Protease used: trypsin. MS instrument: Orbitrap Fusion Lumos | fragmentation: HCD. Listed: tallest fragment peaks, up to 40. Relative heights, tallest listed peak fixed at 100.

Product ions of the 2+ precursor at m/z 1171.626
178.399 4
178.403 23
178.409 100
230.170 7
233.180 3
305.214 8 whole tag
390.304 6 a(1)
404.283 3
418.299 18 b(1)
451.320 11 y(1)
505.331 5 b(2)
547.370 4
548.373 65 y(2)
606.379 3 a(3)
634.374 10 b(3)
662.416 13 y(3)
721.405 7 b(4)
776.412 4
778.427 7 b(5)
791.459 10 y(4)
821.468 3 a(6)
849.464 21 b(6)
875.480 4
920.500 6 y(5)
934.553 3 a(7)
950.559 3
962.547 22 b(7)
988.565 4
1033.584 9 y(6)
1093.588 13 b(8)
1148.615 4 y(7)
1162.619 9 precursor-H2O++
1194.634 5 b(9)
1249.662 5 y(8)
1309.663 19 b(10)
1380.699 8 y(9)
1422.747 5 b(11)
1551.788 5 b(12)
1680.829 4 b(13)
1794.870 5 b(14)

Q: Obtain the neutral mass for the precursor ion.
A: A neutral mass of 2341.237 Da follows from (m/z − 1.00728) × 2.

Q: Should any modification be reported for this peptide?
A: Yes. On the peptide: a TMTpro tag on the N-terminus and a TMTpro tag on K16.

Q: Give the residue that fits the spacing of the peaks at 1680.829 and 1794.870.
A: The peaks are 114.041 apart, matching asparagine (N) with residue mass 114.043.

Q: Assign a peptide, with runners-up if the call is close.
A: [+304.2071]-LSESGAIMTDLEENPK[+304.2071] [99%]
Probably mixed in: [+304.2071]-VEAGDVIYIEANSGAVK[+304.2071], 2+, precursor 1172.16. Ions: 776.412 [b(5)]; 875.480 [b(6)]; 950.559 [y(7)]; 988.565 [b(7)]